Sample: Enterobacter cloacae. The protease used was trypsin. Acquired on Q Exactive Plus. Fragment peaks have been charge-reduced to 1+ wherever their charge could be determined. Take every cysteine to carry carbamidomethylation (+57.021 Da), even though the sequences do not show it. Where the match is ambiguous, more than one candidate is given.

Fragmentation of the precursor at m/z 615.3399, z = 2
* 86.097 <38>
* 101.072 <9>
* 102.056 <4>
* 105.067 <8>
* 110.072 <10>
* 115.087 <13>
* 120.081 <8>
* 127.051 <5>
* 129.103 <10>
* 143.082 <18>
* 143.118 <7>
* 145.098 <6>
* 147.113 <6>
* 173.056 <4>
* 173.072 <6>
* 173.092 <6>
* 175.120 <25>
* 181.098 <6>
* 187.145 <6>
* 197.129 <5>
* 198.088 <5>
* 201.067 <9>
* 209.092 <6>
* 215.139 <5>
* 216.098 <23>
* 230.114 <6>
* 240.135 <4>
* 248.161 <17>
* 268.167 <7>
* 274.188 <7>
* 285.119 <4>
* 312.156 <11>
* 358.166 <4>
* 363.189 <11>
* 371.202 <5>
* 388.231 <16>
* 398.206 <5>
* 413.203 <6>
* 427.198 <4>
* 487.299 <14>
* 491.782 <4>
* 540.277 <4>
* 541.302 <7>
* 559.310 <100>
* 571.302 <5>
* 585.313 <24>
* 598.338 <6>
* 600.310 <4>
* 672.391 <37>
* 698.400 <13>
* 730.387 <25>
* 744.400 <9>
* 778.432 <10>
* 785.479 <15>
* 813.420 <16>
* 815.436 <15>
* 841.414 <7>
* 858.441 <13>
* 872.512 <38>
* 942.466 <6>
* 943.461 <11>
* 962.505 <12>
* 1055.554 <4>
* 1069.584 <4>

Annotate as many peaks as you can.
147.113,y1
248.161,y2
363.189,y3
559.310,y5
672.391,y6
785.479,y7
872.512,y8
143.082,b2
230.114,b3
129.103,y1-H2O
541.302,y5-H2O
491.782,y9-H2O++
1069.584,y10-H2O
427.198,b5-H2O
540.277,b6-H2O
115.087,a2
197.129,int PV
198.088,int SQ-H2O
216.098,int SQ
312.156,int PVD
413.203,int PVDT
86.097,Imm-L/I
101.072,Imm-Q

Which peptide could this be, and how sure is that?
- AASQSIIPVDTK, 0.99

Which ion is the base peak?
That's y5 at m/z 559.310, in other words the last 5 residues (PVDTK), charge 1+.

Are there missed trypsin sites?
The peptide contains none.